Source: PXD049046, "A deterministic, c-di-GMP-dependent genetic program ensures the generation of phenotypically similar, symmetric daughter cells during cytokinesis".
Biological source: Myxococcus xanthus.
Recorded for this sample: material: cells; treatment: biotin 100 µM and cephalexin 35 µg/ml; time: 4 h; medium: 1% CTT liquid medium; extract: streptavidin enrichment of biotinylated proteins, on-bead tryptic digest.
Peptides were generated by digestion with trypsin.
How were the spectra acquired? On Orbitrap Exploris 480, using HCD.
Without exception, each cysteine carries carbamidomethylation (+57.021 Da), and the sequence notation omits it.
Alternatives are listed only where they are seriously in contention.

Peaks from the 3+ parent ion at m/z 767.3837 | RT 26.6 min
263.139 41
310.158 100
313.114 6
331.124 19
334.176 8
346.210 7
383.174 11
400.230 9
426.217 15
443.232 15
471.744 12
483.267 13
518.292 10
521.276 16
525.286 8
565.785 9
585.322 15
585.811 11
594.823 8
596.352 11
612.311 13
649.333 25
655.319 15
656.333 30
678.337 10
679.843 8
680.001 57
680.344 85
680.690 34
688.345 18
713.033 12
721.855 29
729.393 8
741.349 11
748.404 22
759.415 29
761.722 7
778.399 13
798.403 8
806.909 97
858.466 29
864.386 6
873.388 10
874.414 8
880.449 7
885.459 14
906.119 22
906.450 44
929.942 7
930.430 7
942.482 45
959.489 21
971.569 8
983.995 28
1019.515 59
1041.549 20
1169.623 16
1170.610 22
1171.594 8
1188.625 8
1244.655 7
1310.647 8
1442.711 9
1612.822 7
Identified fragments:
y4: 518.292
y5: 649.333
y6: 748.404
y7: 885.459
y7++: 443.232
y8: 942.482
y8++: 471.744
y9: 1041.549
y9++: 521.276
y12++: 678.337
y13: 1442.711
y13++: 721.855
y14++: 778.399
y15: 1612.822
y15++: 806.909
y16++: 983.995
y16+++: 656.333
y17++: 1019.515
y18+++: 713.033
b2: 263.139
b3: 334.176
b4: 688.345
b9++: 565.785
b11++: 679.843
y11-H2O++: 612.311
y15-NH3++: 798.403
int AK[Biotin]: 426.217
int VAK[Biotin]: 525.286
Suggested sequence: YVAK[Biotin]GLSNAEVGHVMTLER (90%)
Mods: biotinylation on K4 | Elemental formula: C100H162N28O30S2 | Calculated monoisotopic mass: 2299.1453 Da | Error: -7.0 ppm | Explained intensity: 46% | Cleavages seen: 14 of 18 | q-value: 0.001 | Order not fixed by the main ion series: N8-A9, T16-R19